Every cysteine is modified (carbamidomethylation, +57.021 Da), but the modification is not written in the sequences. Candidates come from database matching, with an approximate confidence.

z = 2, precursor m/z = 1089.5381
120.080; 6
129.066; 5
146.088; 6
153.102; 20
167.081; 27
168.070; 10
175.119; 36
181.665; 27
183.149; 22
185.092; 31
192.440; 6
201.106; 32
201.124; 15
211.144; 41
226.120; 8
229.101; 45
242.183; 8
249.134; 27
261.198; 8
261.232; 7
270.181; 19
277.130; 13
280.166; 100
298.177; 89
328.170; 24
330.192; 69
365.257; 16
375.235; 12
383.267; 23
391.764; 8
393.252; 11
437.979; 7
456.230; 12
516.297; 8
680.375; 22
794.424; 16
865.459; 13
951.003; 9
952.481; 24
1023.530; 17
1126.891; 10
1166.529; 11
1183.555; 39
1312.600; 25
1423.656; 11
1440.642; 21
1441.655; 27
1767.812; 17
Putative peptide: LPSIPMVQECASANGFTVTR (confidence 0.99)
Modifications: only the fixed ones
Molecular formula: C93H152N26O30S2
Theoretical neutral mass: 2177.0609 Da
Error: +0.3 ppm
Intensity explained: 71%
Organism: Mycobacterium tuberculosis
Precursor neutral mass: 2177.062 Da
Stretches of unproven order: L1-P2, P5-V7, G15-T17, V18-T19
Labelled peaks: 120.08 is immonium F, 167.08 is int. PS-H2O, 175.12 is y1+, 183.15 is a2+, 185.09 is int. PS, 201.11 is int. PM-CO, 201.12 is int. SI, 211.14 is b2+, 229.10 is int. PM, 270.18 is a3+, 280.17 is b3-H2O+, 298.18 is b3+, 328.17 is int. PMV, 375.24 is y3+, 393.25 is b4-H2O+, 456.23 is int. PMVQ, 680.38 is y6+, 794.42 is y7+, 865.46 is y8+, 952.48 is y9+, 1023.53 is y10+, 1166.53 is y11-NH3+, 1183.56 is y11+, 1312.60 is y12+, 1440.64 is y13+, 1441.66 is y13+ M+1, 1767.81 is y16+

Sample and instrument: The sample derives from Mycobacterium tuberculosis H37Rv. Protease used: trypsin. The instrument was Orbitrap Eclipse.